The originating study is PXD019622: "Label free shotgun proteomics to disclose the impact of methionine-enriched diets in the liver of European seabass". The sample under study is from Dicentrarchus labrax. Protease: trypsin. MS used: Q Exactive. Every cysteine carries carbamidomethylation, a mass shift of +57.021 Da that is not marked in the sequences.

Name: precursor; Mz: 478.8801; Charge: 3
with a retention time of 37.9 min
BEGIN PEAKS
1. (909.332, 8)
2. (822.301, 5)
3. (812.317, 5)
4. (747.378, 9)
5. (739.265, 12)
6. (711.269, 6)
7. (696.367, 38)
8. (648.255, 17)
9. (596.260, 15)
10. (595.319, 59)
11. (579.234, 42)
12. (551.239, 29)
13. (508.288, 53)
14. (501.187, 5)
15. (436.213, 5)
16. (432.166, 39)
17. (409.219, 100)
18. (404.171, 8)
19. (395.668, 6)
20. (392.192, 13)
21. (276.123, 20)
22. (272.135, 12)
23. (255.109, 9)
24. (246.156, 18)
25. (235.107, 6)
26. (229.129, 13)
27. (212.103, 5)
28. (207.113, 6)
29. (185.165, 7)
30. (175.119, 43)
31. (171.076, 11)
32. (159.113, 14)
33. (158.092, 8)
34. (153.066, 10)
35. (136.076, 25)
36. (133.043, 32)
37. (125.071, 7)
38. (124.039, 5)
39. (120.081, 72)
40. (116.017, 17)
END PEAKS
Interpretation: DRCFCTSVYAR (near certain)
Chemical formula: C59H91N19O19S2
Theoretical neutral mass: 1433.6180 Da
Error: +0.3 ppm
Explained intensity: 81%
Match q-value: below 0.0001
Protein: Uricase (uox, A0A8C4IAE6)
Organism: Dicentrarchus labrax
Neutral mass: 1433.618 Da
Order not shown by the fragments: D1-R2
Peak assignments: 409.219 -> y3, 120.081 -> F immonium, 595.319 -> y5, 508.288 -> y4, 175.119 -> y1, 579.234 -> b4, 432.166 -> b3, 696.367 -> y6, 133.043 -> C(cam) immonium, 551.239 -> a4, 136.076 -> Y immonium, 246.156 -> y2, 392.192 -> y3-NH3, 229.129 -> y2-NH3, 272.135 -> b2, 739.265 -> b5, 255.109 -> b2-NH3, 404.171 -> a3, 158.092 -> y1-NH3, 909.332 -> b7-H2O, 235.107 -> int YA, 711.269 -> a5, 207.113 -> int YA-CO, 822.301 -> b6-H2O